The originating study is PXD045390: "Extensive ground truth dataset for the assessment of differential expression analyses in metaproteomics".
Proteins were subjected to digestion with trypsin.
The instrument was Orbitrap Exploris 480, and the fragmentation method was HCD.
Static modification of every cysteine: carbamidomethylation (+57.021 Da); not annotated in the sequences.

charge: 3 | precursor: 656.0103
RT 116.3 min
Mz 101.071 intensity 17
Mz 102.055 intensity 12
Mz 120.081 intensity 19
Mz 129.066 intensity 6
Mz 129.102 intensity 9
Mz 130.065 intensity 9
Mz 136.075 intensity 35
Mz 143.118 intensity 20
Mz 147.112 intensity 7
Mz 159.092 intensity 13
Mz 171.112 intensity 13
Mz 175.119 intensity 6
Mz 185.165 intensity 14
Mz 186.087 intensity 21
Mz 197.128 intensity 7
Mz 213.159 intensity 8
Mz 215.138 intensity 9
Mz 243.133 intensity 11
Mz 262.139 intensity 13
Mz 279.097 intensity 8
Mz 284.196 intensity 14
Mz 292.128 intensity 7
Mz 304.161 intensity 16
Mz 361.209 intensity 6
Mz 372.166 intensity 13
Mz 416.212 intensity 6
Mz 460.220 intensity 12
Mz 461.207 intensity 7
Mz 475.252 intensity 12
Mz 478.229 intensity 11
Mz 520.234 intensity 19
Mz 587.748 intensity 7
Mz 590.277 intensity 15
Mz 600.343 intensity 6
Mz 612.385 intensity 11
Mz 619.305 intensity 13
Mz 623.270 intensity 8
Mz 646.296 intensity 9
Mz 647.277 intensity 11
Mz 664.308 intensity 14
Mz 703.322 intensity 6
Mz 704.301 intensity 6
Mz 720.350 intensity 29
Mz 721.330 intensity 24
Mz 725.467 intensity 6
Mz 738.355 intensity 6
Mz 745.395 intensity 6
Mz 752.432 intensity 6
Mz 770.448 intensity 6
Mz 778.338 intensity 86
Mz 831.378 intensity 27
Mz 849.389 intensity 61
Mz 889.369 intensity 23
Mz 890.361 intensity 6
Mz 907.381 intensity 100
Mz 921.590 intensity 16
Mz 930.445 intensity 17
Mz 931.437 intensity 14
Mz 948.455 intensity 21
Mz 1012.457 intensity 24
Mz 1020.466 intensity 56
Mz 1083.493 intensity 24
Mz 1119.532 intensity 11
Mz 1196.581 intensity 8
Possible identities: {"GLIASGVTAIAYETVTDER": 0.50, "GLLASGVTAIAYETVTDER": 0.50}
I/L variants: identical fragment masses.
Ion assignments for the leading candidate:
  102.06 immonium E
  136.08 immonium Y
  143.12 a2
  171.11 b2
  175.12 y1
  284.20 b3
  304.16 y2
  520.23 y4
  590.28 y10-NH3++
  619.31 y5
  703.32 y6-NH3
  720.35 y6
  752.43 b9-H2O
  831.38 y7-H2O
  849.39 y7
  1012.46 y8
  1083.49 y9
  1196.58 y10
Probably co-isolated: QYSVWGQVIEGMDNVDK (3+, m/z 656.65): y1 147.11, y2 262.14, b2 292.13, y3 361.21, y4 475.25, b4 478.23, b5 664.31, b6 721.33, y7 778.34, y8 907.38, b8 948.46, y9 1020.47, y10 1119.53